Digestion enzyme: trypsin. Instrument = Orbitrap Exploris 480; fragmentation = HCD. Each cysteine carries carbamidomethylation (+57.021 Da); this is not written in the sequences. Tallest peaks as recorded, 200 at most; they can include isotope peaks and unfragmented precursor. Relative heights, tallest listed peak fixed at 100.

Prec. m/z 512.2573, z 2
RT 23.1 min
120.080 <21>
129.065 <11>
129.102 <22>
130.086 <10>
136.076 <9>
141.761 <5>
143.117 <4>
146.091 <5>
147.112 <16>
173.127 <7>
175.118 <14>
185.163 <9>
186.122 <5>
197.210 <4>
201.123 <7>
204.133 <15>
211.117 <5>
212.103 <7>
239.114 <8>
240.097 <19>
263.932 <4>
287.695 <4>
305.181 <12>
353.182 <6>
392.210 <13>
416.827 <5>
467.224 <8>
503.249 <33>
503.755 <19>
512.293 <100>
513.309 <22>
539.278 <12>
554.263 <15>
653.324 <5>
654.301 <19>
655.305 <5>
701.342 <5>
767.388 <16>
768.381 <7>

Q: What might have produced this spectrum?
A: QQLDFSTGK - secure

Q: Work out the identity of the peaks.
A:
120.080 → imm. F
129.102 → y(1)-H2O
130.086 → y(1)-NH3
147.112 → y(1)
186.122 → y(2)-H2O
204.133 → y(2)
239.114 → b(2)-H2O
240.097 → b(2)-NH3
305.181 → y(3)
353.182 → b(3)-NH3
392.210 → y(4)
467.224 → b(4)-H2O
503.249 → precursor-H2O²⁺
503.755 → precursor-H2O²⁺ isotope
539.278 → y(5)
654.301 → y(6)
655.305 → y(6) isotope
767.388 → y(7)

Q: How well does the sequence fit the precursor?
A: A theoretical m/z of 512.2589 puts the error at -3.1 ppm.

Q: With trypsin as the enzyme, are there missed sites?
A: No site was missed.

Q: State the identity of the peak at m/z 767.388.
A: The signal at m/z 767.388 corresponds to y(7), namely the last 7 residues (LDFSTGK), charge 1+.

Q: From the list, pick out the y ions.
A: y1, y2, y3, y4, y5, y6 and y7.